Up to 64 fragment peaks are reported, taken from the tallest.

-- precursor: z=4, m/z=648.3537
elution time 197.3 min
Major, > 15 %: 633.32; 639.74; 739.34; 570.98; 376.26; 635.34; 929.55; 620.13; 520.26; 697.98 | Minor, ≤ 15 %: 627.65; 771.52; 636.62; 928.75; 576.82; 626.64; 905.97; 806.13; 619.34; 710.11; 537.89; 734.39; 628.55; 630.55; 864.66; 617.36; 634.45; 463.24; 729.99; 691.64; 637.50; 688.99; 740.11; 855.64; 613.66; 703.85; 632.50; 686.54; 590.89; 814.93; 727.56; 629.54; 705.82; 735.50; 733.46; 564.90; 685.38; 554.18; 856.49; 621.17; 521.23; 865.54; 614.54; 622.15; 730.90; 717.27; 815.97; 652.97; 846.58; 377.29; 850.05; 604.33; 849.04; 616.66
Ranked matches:
#1 [+229.1629]-VHTVVASNNGSVFSVEVDGSK[+229.1629]	99%
Chemical formula: C107[13C]8H186N28[15N]2O37
Precursor error: +2.0 ppm
Share of listed intensity explained: 23%
Cleavages seen: 9 of 20
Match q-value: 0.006
Neutral mass: 2589.386 Da
Peak identities: y1 376.26, y2 463.24, y3 520.26, y4 635.34, y5 734.39, b12^2 697.98, b13^2 771.52, b14^2 814.93, b15^2 864.66, y4-H2O 617.36, b14-H2O^2 806.13, y1 13C 377.29, y3 13C 521.23, y5 13C 735.50

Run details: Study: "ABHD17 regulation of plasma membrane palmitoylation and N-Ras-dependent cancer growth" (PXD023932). Taxon: Homo sapiens. Recorded for this sample: strain: OCI-AML3; material: cells. The enzyme used for digestion was trypsin. The method of fragmentation was CID. MS2 resolution: low (0.5 m/z tolerance).